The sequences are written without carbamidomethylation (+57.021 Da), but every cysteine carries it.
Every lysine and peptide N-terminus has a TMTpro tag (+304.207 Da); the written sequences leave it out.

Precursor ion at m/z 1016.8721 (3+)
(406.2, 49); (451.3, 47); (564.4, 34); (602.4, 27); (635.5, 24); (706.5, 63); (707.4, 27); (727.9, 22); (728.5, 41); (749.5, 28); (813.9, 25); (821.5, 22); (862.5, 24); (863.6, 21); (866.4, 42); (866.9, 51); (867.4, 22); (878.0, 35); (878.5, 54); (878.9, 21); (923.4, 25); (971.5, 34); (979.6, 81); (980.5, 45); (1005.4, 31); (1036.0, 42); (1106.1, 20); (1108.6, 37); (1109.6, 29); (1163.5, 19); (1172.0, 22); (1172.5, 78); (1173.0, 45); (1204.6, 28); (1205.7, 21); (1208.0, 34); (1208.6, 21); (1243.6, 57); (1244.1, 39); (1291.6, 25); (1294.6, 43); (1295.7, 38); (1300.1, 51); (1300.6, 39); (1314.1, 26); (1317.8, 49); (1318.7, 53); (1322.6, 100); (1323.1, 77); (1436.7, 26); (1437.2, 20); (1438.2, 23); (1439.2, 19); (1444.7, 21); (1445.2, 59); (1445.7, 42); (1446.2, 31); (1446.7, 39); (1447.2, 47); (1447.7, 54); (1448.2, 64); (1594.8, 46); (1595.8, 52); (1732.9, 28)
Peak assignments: 451.3 = y1 +K, 564.4 = y2 +L, 635.5 = y3 +A, 706.5 = y4 +A, 821.5 = y5 +D, 979.6 = y7 +GT, 1108.6 = y8 +E, 1294.6 = y9 +W, 1594.8 = y12 +GNE, 866.9 = y13²⁺ +H, 923.4 = y14²⁺ +I, 1322.6 = y21²⁺, 406.2 = b1 +T, 602.4 = b3 +PV, 749.5 = b4 +F, 862.5 = b5 +I, 1204.6 = b8 +NNN, 1317.8 = b9 +I, 727.9 = b10²⁺ +H, 813.9 = b12²⁺ +GN, 878.5 = b13²⁺ +E, 971.5 = b14²⁺ +W, 1036.0 = b15²⁺ +E, 1172.5 = b18²⁺ +GTD, 1208.0 = b19²⁺ +A, 1243.6 = b20²⁺ +A, 1300.1 = b21²⁺ +L, 1436.7 = b10-H2O, 1163.5 = b18-NH3²⁺ or b18-H2O²⁺, 707.4 = y4 isotope, 980.5 = y7 isotope, 1109.6 = y8 isotope, 1205.7 = b8 isotope, 1295.7 = y9 isotope, 1595.8 = y12 isotope
Sequence: TPVFINNNIHGNEWEGTDAALK
Confidence: firm
Modifications: only the fixed ones | Molecular formula: C124[13C]14H212N32[15N]4O41 | Matched intensity: 58% | Backbone bonds with an ion: 16 of 21 | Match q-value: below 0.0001 | From protein: Peptidase M14 domain-containing protein (KY5_2482, A0A291Q6T9) | Taxon: Streptomyces formicae | Order not shown by the fragments: P2-V3, G11-N12, G16-T17

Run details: Sampled organism(s): Streptomyces formicae. For digestion, trypsin was used. How were the spectra acquired? On Orbitrap Eclipse, using CID. MS2 resolution: low (0.5 m/z tolerance).